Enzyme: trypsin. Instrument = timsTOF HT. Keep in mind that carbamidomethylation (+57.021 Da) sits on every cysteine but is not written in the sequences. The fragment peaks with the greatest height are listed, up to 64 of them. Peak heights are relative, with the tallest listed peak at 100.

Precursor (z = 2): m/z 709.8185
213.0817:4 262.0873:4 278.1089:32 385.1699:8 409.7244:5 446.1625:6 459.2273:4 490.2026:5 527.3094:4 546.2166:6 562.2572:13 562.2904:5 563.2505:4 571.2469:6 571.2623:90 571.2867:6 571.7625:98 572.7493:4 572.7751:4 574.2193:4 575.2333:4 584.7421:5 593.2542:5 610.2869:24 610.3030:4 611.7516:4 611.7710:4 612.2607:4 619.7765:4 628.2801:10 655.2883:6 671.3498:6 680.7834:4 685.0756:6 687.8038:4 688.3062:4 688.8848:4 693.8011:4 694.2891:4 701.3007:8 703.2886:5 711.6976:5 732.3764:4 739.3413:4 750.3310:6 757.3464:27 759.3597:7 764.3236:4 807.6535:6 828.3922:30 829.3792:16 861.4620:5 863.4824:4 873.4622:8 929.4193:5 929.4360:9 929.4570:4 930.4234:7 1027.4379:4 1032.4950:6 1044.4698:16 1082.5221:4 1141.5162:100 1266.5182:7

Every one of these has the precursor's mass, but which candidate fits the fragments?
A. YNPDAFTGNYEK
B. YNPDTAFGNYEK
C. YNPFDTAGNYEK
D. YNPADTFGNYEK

Candidate B: YNPDTAFGNYEK.

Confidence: 0.99
Interpreted peaks:
278.1089	b_2
385.1699	int. PDTA
490.2026	b_4
562.2572	y_10-H2O++
571.2623	y_10++
571.7625	y_10++ isotope
574.2193	b_5-NH3
593.2542	y_5-NH3
610.2869	y_5
619.7765	y_11-NH3++
628.2801	y_11++
701.3007	p-NH3++
739.3413	y_6-H2O
757.3464	y_6
828.3922	y_7
929.4360	y_8
1027.4379	y_9-NH3
1044.4698	y_9
1141.5162	y_10